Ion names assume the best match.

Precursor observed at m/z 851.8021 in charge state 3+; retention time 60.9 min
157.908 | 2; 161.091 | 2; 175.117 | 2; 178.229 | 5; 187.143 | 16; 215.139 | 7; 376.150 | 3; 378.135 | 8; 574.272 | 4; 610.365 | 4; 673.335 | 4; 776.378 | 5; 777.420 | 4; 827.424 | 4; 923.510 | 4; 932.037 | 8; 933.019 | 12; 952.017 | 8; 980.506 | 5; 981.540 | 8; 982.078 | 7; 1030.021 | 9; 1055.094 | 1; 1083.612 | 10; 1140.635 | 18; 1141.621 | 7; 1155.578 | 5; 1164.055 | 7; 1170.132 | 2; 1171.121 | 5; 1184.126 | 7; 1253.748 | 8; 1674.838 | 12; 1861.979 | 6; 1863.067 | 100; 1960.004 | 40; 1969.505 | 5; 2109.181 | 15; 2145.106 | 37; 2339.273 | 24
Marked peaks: y9 at 1083.612, y10 at 1140.635, y17 at 1863.067, y17(2+) at 932.037, y19 at 2109.181, y19(2+) at 1055.094, y21 at 2339.273, y21(2+) at 1170.132, b2 at 215.139, a2 at 187.143, internal EM(+15.99)V at 376.150, internal TEM(+15.99) at 378.135
Hits: {"TITEM(+15.99)VPGILTQLGPQDINQLKK": "60%"}
Neutral mass: 2552.384 Da

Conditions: The sample material stems from Drosophila melanogaster. Recorded for this sample: strain: S2 cells; material: nuclear extract; extract: immunoprecipitation eluate. Protein digestion was performed with trypsin. Instrument for these spectra: Orbitrap Fusion Lumos.